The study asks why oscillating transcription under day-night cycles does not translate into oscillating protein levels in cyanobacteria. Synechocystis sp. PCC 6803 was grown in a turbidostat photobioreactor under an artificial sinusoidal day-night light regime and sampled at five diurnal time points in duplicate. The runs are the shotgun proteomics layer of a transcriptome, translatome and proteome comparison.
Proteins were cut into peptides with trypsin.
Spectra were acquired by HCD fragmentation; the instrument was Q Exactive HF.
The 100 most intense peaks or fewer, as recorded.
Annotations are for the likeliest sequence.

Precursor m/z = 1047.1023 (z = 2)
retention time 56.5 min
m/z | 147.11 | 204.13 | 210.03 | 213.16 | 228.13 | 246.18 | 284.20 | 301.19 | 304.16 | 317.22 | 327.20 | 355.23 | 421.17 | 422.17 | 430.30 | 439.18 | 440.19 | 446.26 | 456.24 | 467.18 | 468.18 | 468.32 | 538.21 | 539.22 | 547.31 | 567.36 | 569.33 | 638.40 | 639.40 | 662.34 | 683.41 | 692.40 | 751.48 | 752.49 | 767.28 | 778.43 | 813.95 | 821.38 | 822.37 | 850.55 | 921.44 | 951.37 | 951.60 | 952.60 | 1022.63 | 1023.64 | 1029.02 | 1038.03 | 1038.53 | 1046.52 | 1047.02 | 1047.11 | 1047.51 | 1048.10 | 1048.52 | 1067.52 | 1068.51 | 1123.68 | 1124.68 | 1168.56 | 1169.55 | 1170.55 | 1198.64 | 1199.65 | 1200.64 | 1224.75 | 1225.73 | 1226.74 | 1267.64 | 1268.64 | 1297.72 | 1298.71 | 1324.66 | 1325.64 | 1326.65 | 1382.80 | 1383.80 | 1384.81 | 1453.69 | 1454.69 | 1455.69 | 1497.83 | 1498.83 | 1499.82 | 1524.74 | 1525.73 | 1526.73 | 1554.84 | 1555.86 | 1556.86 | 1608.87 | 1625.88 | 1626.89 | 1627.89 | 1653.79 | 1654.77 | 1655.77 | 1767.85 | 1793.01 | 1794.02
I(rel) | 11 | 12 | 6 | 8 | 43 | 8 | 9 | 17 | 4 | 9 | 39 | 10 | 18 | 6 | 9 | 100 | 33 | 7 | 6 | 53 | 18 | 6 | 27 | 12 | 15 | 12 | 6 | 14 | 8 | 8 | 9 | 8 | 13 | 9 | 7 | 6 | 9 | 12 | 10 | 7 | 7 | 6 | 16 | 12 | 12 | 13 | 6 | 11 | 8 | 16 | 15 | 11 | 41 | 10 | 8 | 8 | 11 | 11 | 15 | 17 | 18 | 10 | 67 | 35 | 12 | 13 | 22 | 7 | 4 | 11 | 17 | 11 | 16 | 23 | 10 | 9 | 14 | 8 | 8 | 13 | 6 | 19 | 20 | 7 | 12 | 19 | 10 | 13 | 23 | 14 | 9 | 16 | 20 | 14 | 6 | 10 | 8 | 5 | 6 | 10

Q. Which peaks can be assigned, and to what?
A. 147.11 [y1], 204.13 [y2], 301.19 [y3], 1198.64 [y11], 1297.72 [y12], 1497.83 [y14], 1625.88 [y15], 213.16 [b2], 284.20 [b3], 355.23 [b4], 468.32 [b5], 683.41 [b7], 1793.01 [b17], 1608.87 [y15-NH3], 1199.65 [y11 isotope], 1298.71 [y12 isotope], 1498.83 [y14 isotope], 1499.82 [y14 2nd isotope], 1626.89 [y15 isotope], 1627.89 [y15 2nd isotope], 1794.02 [b17 isotope]

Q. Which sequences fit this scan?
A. VLAALQSLVPSDLDRLTPGK [secure, 99%]

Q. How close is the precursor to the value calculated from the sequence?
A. The deviation from the calculated m/z of 1047.1019 is +0.4 ppm.

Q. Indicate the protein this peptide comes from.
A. Aminomethyltransferase (gcvT, P54261), residues 67 to 86.

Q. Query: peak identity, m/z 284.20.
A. mz=284.20; ion=b3; description=the first 3 residues (VLA), charge 1+

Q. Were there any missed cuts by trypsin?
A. Missed cleavages: 1; C-terminal to R15.